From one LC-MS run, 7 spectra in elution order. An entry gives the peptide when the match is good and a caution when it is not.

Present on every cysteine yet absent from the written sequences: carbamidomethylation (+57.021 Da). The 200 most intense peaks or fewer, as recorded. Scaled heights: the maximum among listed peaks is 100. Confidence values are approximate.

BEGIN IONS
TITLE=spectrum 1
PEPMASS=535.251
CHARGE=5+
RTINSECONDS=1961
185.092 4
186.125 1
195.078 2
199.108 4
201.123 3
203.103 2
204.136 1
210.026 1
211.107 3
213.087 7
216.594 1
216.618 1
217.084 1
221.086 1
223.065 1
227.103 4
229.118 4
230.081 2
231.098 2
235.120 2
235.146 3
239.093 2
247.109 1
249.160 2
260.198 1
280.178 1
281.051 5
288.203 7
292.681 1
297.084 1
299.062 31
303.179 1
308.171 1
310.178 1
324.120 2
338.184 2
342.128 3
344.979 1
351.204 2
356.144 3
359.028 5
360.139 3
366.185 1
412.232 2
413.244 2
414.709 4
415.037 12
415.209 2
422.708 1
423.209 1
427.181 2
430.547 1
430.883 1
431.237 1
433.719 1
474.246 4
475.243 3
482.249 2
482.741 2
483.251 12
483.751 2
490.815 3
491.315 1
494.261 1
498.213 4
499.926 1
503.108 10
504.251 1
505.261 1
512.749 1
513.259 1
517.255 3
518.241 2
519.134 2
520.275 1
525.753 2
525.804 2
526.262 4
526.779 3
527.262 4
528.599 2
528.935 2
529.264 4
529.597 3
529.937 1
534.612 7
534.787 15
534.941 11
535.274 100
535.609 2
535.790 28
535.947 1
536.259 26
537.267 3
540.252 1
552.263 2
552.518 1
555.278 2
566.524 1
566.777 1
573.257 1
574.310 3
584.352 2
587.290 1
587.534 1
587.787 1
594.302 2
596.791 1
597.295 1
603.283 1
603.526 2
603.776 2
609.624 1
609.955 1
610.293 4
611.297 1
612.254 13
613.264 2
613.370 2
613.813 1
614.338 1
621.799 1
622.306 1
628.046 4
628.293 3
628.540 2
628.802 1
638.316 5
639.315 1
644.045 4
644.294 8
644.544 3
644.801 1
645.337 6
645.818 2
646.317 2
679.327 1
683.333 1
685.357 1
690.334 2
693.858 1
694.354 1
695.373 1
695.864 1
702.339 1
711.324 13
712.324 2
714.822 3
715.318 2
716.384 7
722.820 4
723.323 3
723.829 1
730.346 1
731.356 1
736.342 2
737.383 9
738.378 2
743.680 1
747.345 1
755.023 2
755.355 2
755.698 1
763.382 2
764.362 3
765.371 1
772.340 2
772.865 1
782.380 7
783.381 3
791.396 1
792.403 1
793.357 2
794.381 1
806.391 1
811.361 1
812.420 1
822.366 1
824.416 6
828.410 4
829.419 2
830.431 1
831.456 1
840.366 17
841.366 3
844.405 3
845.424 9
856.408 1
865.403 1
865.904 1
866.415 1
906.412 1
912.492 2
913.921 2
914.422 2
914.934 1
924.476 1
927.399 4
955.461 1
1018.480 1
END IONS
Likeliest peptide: VYM(ox)GHGGKPW(ox)VSDFNHPHYQAGR
Confidence: 0.35
Next best: -
Peak assignments: 303.179 = y3, 431.237 = y4, 594.302 = y5, 731.356 = y6, 366.185 = y6++, 828.410 = y7, 414.709 = y7++, 540.252 = y9++, 714.822 = y12++, 764.362 = y13++, 865.403 = y14++, 913.921 = y15++, 609.624 = y15+++, 690.334 = y18+++, 755.023 = y20+++, 573.257 = b10++, 235.146 = a2, 415.209 = y7++ isotope, 609.955 = y15+++ isotope, 715.318 = y12++ isotope, 755.355 = y20+++ isotope, 829.419 = y7 isotope, 865.904 = y14++ isotope, 914.422 = y15++ isotope

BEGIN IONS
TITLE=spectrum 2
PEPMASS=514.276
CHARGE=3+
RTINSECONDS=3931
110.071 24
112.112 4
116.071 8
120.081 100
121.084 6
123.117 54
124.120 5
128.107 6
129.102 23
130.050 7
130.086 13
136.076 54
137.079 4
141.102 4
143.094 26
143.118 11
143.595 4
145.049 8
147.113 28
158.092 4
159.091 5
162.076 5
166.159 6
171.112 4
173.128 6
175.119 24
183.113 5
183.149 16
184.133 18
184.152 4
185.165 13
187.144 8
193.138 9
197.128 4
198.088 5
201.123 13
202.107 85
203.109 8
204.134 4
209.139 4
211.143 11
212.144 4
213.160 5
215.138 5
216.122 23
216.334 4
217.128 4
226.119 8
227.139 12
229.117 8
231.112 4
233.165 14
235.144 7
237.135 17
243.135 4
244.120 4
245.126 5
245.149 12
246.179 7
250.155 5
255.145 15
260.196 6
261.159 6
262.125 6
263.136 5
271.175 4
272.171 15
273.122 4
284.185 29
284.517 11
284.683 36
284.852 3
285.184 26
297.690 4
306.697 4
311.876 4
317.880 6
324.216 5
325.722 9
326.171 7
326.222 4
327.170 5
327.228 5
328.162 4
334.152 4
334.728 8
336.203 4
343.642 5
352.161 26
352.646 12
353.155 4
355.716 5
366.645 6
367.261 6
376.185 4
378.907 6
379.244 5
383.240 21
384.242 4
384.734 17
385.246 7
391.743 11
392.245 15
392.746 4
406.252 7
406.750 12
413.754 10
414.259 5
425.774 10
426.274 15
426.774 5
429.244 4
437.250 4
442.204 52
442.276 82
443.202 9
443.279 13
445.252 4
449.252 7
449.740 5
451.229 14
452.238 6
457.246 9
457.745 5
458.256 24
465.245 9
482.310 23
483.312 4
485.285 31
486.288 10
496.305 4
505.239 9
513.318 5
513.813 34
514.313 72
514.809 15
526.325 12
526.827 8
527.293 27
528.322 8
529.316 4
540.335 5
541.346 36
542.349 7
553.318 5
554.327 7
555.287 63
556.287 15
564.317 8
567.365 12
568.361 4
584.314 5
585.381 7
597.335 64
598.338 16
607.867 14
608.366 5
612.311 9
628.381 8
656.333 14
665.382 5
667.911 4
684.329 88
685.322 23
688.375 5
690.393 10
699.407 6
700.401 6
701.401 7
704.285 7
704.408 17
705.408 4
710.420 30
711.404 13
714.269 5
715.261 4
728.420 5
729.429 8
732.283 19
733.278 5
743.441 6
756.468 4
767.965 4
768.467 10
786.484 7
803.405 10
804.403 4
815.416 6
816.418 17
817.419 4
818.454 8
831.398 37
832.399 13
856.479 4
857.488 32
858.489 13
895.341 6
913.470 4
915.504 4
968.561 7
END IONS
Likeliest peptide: (ac)-RENLEFIDVHVK
Confidence: 0.80
Next best: -
Peak assignments: 147.113 = y1, 246.179 = y2, 383.240 = y3, 482.310 = y4, 597.335 = y5, 710.420 = y6, 355.716 = y6++, 857.488 = y7, 429.244 = y7++, 328.162 = b2, 442.204 = b3, 555.287 = b4, 684.329 = b5, 831.398 = b6, 129.102 = y1-H2O, 130.086 = y1-NH3, 334.152 = b5-NH3++, 527.293 = a4, 656.333 = a5, 803.405 = a6, 336.203 = internal VHV, 352.161 = internal DVH, 376.185 = internal FID, 451.229 = internal DVHV, 465.245 = internal IDVH, 110.071 = Imm-H, 120.081 = Imm-F, 121.084 = Imm-F isotope, 384.242 = y3 isotope, 483.312 = y4 isotope, 556.287 = b4 isotope, 598.338 = y5 isotope, 804.403 = a6 isotope, 832.399 = b6 isotope, 858.489 = y7 isotope

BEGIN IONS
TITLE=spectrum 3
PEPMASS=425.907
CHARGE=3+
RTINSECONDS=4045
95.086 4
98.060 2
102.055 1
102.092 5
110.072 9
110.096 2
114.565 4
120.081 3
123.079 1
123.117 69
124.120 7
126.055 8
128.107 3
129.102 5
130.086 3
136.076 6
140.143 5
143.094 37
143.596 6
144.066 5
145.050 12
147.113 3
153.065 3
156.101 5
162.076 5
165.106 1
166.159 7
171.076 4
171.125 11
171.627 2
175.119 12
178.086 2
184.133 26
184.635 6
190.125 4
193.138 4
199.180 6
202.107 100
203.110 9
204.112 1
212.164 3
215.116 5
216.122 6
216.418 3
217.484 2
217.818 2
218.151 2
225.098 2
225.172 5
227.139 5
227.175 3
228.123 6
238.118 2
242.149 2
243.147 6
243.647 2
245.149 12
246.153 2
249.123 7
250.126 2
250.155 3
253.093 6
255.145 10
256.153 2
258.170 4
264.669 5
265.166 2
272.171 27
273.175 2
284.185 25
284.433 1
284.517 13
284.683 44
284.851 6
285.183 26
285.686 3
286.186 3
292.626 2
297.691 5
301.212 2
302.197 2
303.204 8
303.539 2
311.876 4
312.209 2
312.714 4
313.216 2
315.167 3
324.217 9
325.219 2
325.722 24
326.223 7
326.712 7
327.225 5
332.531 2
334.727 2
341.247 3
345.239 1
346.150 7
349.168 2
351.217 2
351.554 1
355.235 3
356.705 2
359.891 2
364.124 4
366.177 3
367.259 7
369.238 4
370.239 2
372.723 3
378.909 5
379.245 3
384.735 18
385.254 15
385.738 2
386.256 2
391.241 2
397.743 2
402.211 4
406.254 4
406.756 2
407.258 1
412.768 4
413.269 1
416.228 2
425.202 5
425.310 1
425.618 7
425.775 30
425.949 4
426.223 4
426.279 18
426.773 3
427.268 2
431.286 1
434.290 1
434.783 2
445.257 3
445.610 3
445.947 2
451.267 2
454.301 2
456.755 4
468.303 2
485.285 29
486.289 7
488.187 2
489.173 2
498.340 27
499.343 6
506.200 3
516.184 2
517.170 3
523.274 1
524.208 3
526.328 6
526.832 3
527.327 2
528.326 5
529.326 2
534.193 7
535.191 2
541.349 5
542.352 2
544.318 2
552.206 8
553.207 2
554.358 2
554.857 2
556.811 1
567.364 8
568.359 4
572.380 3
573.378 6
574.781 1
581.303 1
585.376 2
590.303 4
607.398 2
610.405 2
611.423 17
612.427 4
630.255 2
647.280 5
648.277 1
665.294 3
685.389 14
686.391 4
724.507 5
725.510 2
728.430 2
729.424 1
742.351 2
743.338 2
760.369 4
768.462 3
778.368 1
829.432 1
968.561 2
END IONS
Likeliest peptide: (ac)-EQDHIIIIPR
Confidence: 0.75
Next best: -
Peak assignments: 175.119 = y1, 272.171 = y2, 385.254 = y3, 498.340 = y4, 611.423 = y5, 724.507 = y6, 431.286 = y7++, 552.206 = b4, 665.294 = b5, 778.368 = b6, 255.145 = y2-NH3, 544.318 = y9-NH3++, 534.193 = b4-H2O, 647.280 = b5-H2O, 760.369 = b6-H2O, 144.066 = a1, 524.208 = a4, 102.055 = Imm-E, 110.072 = Imm-H, 273.175 = y2 isotope, 386.256 = y3 isotope, 499.343 = y4 isotope, 535.191 = b4-H2O isotope, 553.207 = b4 isotope, 612.427 = y5 isotope, 648.277 = b5-H2O isotope, 725.510 = y6 isotope

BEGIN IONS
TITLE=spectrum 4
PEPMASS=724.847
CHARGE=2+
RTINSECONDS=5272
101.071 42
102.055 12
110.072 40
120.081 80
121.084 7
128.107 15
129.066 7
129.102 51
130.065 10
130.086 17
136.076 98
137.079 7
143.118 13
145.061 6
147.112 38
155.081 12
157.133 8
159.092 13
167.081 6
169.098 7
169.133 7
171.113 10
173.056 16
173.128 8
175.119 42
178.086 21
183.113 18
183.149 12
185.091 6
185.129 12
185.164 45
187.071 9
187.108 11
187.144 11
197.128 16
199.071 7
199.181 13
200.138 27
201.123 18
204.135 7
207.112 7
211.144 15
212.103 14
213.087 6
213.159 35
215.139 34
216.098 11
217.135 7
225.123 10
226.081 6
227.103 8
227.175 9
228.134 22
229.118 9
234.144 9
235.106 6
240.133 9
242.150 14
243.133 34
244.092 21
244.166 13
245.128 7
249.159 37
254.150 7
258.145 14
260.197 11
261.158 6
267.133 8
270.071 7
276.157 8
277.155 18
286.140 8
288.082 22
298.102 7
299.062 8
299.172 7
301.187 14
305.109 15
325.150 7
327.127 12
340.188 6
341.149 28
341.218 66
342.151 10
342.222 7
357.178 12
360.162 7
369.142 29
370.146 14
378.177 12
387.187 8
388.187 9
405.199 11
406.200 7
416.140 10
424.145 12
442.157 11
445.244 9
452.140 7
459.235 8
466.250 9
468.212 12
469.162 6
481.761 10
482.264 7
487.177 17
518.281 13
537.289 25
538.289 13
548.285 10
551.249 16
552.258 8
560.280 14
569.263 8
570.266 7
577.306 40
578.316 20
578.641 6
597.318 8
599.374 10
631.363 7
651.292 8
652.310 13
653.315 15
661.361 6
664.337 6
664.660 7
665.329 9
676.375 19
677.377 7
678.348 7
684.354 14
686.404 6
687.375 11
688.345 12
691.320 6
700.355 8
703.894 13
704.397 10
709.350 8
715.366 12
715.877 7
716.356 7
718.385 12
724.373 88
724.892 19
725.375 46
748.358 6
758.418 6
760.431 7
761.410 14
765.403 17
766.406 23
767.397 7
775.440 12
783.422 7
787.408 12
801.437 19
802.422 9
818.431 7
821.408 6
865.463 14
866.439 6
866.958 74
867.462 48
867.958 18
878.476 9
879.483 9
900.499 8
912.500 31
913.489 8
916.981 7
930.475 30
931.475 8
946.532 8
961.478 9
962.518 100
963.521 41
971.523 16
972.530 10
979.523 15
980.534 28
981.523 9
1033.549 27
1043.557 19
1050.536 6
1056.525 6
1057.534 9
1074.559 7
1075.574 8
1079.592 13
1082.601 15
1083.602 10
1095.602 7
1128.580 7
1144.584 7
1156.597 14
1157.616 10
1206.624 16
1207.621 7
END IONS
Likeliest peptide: DGDQAPFSLLEEK
Confidence: 0.99
Next best: -
Molecular formula: C63H97N15O24 | Cleavages seen: 10 of 12 | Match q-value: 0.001 | Species: Mus musculus | Stretches of unproven order: D1-G2, F7-S8
Peak assignments: 147.112 = y1, 276.157 = y2, 405.199 = y3, 518.281 = y4, 631.363 = y5, 865.463 = y7, 962.518 = y8, 481.761 = y8++, 1033.549 = y9, 173.056 = b2, 288.082 = b3, 416.140 = b4, 487.177 = b5, 129.102 = y1-H2O, 130.086 = y1-NH3, 258.145 = y2-H2O, 387.187 = y3-H2O, 1144.584 = y10-NH3, 270.071 = b3-H2O, 469.162 = b5-H2O, 145.061 = a2, 101.071 = Imm-Q, 102.055 = Imm-E, 120.081 = Imm-F, 121.084 = Imm-F isotope, 406.200 = y3 isotope, 482.264 = y8++ isotope, 963.521 = y8 isotope

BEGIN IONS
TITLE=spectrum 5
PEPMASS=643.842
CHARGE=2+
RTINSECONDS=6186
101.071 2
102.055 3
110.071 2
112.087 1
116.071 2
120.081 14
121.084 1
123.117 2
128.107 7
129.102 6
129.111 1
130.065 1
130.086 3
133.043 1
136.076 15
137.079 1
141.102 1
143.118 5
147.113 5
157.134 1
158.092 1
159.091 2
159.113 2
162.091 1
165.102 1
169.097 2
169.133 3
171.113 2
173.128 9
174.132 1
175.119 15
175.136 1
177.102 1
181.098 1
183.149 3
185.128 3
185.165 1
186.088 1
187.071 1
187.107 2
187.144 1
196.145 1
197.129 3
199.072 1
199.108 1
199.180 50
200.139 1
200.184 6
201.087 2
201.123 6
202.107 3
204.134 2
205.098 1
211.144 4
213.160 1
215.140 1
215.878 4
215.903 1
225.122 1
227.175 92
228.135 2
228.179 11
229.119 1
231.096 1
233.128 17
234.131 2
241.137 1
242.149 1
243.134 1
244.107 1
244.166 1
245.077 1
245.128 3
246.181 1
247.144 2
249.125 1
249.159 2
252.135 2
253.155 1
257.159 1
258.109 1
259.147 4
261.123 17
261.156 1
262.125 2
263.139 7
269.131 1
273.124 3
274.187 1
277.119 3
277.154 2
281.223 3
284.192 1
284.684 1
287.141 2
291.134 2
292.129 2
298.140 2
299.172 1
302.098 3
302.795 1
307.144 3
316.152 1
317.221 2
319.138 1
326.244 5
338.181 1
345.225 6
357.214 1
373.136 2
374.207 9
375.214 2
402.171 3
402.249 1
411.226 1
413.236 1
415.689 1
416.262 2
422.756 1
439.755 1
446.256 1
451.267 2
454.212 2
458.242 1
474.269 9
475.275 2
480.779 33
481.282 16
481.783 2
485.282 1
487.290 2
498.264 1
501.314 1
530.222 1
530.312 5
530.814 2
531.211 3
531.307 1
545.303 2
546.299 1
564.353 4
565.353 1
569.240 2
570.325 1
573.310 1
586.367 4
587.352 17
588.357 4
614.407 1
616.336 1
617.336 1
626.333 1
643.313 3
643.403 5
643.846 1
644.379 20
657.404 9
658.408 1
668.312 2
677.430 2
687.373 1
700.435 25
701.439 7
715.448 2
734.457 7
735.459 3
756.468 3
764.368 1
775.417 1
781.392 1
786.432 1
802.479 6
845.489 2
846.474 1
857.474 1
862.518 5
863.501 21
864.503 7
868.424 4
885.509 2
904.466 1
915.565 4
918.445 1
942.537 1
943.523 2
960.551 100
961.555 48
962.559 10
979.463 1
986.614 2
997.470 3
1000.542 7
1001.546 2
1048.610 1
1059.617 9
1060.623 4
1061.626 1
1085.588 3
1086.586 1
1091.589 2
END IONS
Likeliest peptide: (+26)-LM(ox)DEVAGIVAAR
Confidence: 0.40
Next best: -
Peak assignments: 175.119 = y1, 416.262 = y4, 586.367 = y6, 657.404 = y7, 756.468 = y8, 885.509 = y9, 1000.542 = y10, 287.141 = b2, 402.171 = b3, 531.211 = b4, 158.092 = y1-NH3, 269.131 = b2-H2O, 259.147 = a2, 643.846 = p++, 102.055 = Imm-E, 112.087 = Imm-R-NH3, 658.408 = y7 isotope, 1001.546 = y10 isotope

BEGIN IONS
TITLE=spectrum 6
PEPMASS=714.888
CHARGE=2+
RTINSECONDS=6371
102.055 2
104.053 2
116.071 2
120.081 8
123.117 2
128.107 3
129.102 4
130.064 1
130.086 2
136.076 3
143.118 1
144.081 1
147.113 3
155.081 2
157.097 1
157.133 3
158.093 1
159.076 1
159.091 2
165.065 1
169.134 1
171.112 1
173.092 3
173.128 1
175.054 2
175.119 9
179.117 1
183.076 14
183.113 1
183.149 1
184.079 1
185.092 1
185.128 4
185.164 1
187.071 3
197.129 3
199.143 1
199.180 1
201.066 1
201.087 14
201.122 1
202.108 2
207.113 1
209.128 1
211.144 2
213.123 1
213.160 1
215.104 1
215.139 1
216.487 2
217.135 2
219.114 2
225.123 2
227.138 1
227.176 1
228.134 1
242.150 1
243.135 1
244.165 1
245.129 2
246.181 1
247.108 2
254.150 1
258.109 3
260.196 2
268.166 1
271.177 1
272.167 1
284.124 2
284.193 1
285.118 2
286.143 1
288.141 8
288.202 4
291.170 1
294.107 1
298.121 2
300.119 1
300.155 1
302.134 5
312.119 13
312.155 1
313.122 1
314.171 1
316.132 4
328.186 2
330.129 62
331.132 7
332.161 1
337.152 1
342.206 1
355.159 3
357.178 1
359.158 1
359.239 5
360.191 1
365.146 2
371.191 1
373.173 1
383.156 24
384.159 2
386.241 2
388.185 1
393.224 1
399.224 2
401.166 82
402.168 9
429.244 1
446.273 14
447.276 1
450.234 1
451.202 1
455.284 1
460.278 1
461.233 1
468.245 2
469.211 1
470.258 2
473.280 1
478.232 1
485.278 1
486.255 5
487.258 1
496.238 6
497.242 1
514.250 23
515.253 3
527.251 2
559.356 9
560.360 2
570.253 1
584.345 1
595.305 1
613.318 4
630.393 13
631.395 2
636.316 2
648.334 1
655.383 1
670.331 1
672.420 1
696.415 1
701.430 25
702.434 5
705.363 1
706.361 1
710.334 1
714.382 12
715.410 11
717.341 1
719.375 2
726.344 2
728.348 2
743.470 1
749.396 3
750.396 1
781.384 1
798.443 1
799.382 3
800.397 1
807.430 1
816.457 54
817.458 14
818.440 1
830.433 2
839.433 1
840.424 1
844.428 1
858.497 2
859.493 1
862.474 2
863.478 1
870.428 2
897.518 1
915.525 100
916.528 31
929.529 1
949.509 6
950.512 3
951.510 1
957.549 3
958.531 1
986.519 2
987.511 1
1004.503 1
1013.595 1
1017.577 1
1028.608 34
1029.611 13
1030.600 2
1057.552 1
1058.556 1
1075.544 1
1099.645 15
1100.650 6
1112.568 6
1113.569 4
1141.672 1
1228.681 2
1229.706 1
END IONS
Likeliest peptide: (ac)-TGEAIVDAALSALR
Confidence: 0.70
Next best: -
Peak assignments: 175.119 = y1, 288.202 = y2, 359.239 = y3, 446.273 = y4, 559.356 = y5, 630.393 = y6, 701.430 = y7, 816.457 = y8, 915.525 = y9, 1028.608 = y10, 1099.645 = y11, 1228.681 = y12, 201.087 = b2, 330.129 = b3, 401.166 = b4, 514.250 = b5, 613.318 = b6, 728.348 = b7, 799.382 = b8, 870.428 = b9, 158.093 = y1-NH3, 271.177 = y2-NH3, 429.244 = y4-NH3, 798.443 = y8-H2O, 897.518 = y9-H2O, 183.076 = b2-H2O, 312.119 = b3-H2O, 383.156 = b4-H2O, 496.238 = b5-H2O, 595.305 = b6-H2O, 710.334 = b7-H2O, 116.071 = a1, 173.092 = a2, 302.134 = a3, 373.173 = a4, 486.255 = a5, 157.133 = internal AI-CO, 159.076 = internal SA, 173.128 = internal LS-CO, 183.113 = internal LS-H2O, 185.128 = internal AI, 185.164 = internal IV-CO, 187.071 = internal GE, 201.122 = internal LS, 213.160 = internal IV, 215.104 = internal VD, 258.109 = internal GEA, 314.171 = internal EAI, 328.186 = internal IVD, 357.178 = internal VDAA, 371.191 = internal GEAI, 399.224 = internal AIVD, 102.055 = Imm-E, 184.079 = b2-H2O isotope, 313.122 = b3-H2O isotope, 331.132 = b3 isotope, 384.159 = b4-H2O isotope, 402.168 = b4 isotope, 447.276 = y4 isotope, 487.258 = a5 isotope, 497.242 = b5-H2O isotope, 515.253 = b5 isotope, 560.360 = y5 isotope, 631.395 = y6 isotope, 702.434 = y7 isotope, 817.458 = y8 isotope, 916.528 = y9 isotope, 1029.611 = y10 isotope, 1100.650 = y11 isotope

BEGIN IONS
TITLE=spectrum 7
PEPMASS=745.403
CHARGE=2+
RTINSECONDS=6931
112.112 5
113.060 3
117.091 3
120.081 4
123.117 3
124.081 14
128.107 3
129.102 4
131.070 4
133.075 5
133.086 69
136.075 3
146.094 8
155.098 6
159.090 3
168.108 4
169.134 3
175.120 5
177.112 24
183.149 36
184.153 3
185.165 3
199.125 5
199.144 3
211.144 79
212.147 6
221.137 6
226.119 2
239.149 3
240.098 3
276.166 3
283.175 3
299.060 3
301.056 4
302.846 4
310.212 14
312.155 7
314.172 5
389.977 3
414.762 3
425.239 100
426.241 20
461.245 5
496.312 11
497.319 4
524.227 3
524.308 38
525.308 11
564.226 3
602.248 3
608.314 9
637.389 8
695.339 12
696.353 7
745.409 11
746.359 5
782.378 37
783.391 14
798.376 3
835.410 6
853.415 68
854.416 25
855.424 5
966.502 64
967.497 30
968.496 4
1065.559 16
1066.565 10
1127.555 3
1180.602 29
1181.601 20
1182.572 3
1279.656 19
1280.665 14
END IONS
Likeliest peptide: (+26)-LAVDVIASSFGQTR
Confidence: 0.90
Next best: -
Cleavages seen: 11 of 13 | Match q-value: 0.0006 | Species: Mus musculus | Stretches of unproven order: L1-A2, G11-Q12
Peak assignments: 175.120 = y1, 276.166 = y2, 461.245 = y4, 608.314 = y5, 695.339 = y6, 782.378 = y7, 853.415 = y8, 966.502 = y9, 1065.559 = y10, 1180.602 = y11, 1279.656 = y12, 211.144 = b2, 310.212 = b3, 425.239 = b4, 524.308 = b5, 637.389 = b6, 835.410 = y8-H2O, 112.112 = a1, 183.149 = a2, 496.312 = a5, 314.172 = internal VDV, 120.081 = Imm-F, 184.153 = a2 isotope, 212.147 = b2 isotope, 426.241 = b4 isotope, 497.319 = a5 isotope, 525.308 = b5 isotope, 854.416 = y8 isotope, 855.424 = y8 2nd isotope, 967.497 = y9 isotope, 968.496 = y9 2nd isotope, 1066.565 = y10 isotope, 1181.601 = y11 isotope, 1280.665 = y12 isotope

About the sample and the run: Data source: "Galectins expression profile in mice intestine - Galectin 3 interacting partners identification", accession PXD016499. The sample is from Mus musculus. The sample: strain: C57BL/6; material: jejunum enterocytes. Proteins were cut into peptides with trypsin. The fragments were produced by HCD.